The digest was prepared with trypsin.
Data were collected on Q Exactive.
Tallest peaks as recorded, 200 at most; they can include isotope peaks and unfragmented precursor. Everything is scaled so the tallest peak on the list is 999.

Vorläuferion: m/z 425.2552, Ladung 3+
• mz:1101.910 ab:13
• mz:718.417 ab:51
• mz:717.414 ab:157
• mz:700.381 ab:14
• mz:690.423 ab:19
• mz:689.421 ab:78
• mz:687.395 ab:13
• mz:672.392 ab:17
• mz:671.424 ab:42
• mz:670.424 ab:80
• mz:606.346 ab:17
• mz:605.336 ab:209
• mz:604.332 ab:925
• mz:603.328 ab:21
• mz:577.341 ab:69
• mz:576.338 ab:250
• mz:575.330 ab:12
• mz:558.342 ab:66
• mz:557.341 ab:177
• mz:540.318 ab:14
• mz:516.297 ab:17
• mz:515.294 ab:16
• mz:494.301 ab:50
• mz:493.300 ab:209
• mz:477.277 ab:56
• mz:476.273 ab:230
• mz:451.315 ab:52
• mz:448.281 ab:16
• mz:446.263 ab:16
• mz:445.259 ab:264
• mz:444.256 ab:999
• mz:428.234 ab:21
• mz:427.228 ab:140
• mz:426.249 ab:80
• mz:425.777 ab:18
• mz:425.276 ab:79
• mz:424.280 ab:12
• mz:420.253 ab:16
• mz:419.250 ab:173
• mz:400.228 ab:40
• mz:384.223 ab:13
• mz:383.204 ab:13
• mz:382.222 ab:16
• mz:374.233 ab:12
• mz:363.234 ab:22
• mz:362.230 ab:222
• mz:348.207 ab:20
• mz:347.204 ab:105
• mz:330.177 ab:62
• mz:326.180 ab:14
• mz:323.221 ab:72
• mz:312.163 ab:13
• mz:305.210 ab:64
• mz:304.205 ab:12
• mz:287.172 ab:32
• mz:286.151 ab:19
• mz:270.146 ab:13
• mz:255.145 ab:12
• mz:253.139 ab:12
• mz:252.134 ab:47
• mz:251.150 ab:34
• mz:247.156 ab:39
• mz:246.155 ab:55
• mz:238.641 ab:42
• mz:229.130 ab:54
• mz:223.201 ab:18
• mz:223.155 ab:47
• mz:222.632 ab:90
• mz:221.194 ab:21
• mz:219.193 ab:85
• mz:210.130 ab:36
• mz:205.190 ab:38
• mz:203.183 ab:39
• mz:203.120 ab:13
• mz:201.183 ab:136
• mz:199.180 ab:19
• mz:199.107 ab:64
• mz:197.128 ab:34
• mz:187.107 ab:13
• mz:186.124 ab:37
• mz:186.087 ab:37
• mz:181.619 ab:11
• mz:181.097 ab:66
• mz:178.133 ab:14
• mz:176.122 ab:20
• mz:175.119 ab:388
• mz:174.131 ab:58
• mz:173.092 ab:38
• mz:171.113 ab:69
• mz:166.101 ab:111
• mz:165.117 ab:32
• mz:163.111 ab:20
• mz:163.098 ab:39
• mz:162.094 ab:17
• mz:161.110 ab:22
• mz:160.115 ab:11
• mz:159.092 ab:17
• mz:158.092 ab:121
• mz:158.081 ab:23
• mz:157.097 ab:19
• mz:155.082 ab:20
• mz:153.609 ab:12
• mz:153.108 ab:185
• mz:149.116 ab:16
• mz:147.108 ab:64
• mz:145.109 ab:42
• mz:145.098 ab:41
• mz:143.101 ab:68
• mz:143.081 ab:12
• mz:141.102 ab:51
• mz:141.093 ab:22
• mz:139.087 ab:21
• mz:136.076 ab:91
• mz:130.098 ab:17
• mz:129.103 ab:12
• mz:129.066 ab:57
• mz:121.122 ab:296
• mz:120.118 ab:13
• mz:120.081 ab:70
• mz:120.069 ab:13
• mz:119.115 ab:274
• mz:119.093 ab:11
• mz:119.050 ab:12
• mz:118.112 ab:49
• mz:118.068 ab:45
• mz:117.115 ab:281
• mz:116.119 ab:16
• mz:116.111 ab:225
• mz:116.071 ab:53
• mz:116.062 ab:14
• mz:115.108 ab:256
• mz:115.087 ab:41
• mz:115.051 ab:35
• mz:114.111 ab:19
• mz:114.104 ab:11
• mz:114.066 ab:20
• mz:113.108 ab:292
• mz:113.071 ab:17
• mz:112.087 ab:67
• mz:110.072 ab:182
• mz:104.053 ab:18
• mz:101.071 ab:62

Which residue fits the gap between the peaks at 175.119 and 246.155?
Measured gap 71.036 versus residue mass 71.037: a match to alanine (A).

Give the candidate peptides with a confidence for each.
{"[+304.2054]-GGGQIIPTAR": "99%"}

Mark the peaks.
175.12 [y1]; 246.16 [y2]; 347.20 [y3]; 444.26 [y4]; 222.63 [y4 2+]; 557.34 [y5]; 670.42 [y6]; 362.23 [b1]; 419.25 [b2]; 476.27 [b3]; 604.33 [b4]; 717.41 [b5]; 158.09 [y1-NH3]; 229.13 [y2-NH3]; 330.18 [y3-NH3]; 427.23 [y4-NH3]; 540.32 [y5-NH3]; 700.38 [b5-NH3]; 448.28 [a3]; 576.34 [a4]; 689.42 [a5]; 115.05 [internal GG]; 145.10 [internal TA-CO]; 155.08 [internal TA-H2O]; 171.11 [internal PT-CO]; 173.09 [internal TA]; 181.10 [internal PT-H2O]; 186.09 [internal GQ]; 199.11 [internal PT]; 252.13 [internal PTA-H2O]; 270.15 [internal PTA]; 425.28 [internal IIPT]; 101.07 [Imm-Q]; 112.09 [Imm-R-NH3]; 305.21 [whole tag]; 113.11 [reporter]; 114.10 [reporter]; 114.11 [reporter]; 115.11 [reporter]; 116.11 [reporter]; 116.12 [reporter]; 117.12 [reporter]; 118.11 [reporter]; 119.12 [reporter]; 120.12 [reporter]; 121.12 [reporter]; 176.12 [y1 isotope]; 253.14 [internal PTA-H2O isotope]; 348.21 [y3 isotope]; 363.23 [b1 isotope]; 420.25 [b2 isotope]; 428.23 [y4-NH3 isotope]; 445.26 [y4 isotope]; 446.26 [y4 2nd isotope]; 477.28 [b3 isotope]; 558.34 [y5 isotope]; 577.34 [a4 isotope]; 605.34 [b4 isotope]; 671.42 [y6 isotope]; 690.42 [a5 isotope]; 718.42 [b5 isotope]

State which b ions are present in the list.
b1, b2, b3, b4 and b5.